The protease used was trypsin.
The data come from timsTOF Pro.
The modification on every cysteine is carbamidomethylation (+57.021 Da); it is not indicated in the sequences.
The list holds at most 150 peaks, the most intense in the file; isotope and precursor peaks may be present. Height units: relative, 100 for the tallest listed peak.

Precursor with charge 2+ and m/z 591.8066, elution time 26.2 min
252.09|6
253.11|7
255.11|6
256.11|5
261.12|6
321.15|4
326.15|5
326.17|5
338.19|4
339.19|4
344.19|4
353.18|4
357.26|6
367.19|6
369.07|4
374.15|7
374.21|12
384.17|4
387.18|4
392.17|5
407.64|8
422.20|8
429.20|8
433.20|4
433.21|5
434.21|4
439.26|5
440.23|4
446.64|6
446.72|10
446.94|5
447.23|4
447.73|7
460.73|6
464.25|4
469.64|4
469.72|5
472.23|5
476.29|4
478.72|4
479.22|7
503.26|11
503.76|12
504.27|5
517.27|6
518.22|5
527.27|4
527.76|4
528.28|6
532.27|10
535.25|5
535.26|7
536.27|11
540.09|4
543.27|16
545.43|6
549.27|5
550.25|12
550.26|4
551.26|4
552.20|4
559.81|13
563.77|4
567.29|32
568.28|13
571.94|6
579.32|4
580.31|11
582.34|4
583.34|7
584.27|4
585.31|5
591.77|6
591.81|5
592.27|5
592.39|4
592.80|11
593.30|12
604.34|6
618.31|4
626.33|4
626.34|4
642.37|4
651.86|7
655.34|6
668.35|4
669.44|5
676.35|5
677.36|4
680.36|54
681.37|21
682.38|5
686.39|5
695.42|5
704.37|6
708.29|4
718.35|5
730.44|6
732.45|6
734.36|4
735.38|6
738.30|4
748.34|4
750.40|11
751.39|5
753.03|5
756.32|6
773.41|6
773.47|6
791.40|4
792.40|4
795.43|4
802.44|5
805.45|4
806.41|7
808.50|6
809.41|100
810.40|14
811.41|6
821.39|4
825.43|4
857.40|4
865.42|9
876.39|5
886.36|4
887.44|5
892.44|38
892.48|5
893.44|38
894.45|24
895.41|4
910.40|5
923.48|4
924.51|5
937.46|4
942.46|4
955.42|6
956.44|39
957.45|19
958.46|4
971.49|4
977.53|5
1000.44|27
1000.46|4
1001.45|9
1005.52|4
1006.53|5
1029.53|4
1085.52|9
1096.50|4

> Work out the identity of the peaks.
321.15 y2-NH3; 374.21 b3; 422.20 y3-NH3; 446.72 y7-CH4SO++; 447.23 y7-CH4SO++ 13C; 469.72 y7-H2O++; 472.23 internal-ELQT; 478.72 y7++; 503.26 b4; 535.26 y8++; 549.27 y4-H2O; 550.26 y4-NH3; 559.81 precursor-CH4SO++; 567.29 y4; 591.81 precursor++; 680.36 y5; 681.37 y5 13C; 682.38 y5 13C2; 791.40 y6-H2O; 792.40 y6-NH3; 809.41 y6; 956.44 y7; 957.45 y7 13C; 1005.52 y8-CH4SO

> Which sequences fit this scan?
1) ILM(+15.99)ELQTYR (0.99)

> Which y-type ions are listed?
y4, y5, y6, y7 and y8.